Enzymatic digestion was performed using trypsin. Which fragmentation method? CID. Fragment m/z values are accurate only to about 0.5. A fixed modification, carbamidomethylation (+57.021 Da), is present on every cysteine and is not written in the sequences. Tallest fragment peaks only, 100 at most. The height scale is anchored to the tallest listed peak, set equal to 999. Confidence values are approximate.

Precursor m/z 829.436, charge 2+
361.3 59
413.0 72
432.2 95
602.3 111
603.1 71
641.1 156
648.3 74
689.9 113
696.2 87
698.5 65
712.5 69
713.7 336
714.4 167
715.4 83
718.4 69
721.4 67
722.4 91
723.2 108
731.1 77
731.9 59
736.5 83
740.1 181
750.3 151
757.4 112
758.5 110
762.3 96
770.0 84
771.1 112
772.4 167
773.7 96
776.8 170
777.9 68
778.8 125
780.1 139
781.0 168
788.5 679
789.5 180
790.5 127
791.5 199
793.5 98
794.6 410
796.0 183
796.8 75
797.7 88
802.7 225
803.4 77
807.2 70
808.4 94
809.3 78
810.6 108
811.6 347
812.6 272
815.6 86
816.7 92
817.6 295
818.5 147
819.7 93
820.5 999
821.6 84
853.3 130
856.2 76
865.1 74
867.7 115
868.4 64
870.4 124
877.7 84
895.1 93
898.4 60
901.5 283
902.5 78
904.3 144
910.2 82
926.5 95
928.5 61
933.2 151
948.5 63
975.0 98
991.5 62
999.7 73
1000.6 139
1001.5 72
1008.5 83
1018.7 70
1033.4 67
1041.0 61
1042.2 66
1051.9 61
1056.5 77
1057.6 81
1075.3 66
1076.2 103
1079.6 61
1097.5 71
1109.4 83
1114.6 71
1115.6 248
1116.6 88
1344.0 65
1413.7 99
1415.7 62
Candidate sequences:
* QDEGLDVIGEGLATLK (99%)
Modified residues: none | Elemental formula: C71H120N18O27 | Calculated mass: 1656.8570 Da | Share of listed intensity explained: 31% | Residues whose order the peaks leave open: Q1-L5, G9-E10, G11-L12, T14-K16
Annotated peaks: y3 = 361.3; b4-NH3 = 413.0; y4 = 432.2; y6 = 602.3; b6-NH3 = 641.1; y7-NH3 = 714.4; y7-NH3 iso1 = 715.4; b7 = 757.4; y8 = 788.5; y8 iso1 = 789.5; precursor-H2O++ = 820.5; b8-NH3 = 853.3; b8 = 870.4; y9 = 901.5; y9 iso1 = 902.5; y10 = 1000.6; y10 iso1 = 1001.5; b10 = 1056.5; y11 = 1115.6; y11 iso1 = 1116.6